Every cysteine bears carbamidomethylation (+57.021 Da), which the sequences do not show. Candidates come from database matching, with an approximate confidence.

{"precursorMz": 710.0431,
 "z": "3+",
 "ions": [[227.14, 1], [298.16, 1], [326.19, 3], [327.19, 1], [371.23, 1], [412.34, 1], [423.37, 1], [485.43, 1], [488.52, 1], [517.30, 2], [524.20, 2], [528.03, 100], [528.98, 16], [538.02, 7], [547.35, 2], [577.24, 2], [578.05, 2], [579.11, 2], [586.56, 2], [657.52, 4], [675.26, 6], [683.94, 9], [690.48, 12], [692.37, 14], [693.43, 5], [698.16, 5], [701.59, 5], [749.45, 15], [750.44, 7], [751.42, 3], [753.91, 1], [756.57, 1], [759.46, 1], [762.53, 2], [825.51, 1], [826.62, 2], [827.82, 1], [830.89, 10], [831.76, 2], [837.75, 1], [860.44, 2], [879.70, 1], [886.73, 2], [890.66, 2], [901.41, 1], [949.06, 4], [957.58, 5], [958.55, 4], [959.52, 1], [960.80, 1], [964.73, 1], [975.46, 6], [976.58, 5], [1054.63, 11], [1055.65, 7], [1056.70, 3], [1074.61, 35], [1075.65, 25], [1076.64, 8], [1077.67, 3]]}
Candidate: (+27.99)-TQQHILPEVPPVENFPVR [35%]
Labelled peaks: 528.03 y9^2, 538.02 b9^2, 586.56 b10^2, 690.48 y12^2, 749.45 b6, 750.44 b6 iso1, 957.58 y8, 975.46 b8, 976.58 b8 iso1, 1054.63 y9, 1055.65 y9 iso1, 1074.61 b9, 1075.65 b9 iso1

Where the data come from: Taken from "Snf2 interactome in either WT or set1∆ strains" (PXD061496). Sample: Saccharomyces cerevisiae. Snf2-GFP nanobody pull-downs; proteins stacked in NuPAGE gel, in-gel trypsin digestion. Recorded for this sample: material: Snf2-GFP affinity purification; extract: GFP nanobody pull-down, in-gel trypsin digest. Enzyme: trypsin. The mass spectrometer was Orbitrap Fusion. Fragments were measured at unit resolution, so match them within 0.5 m/z.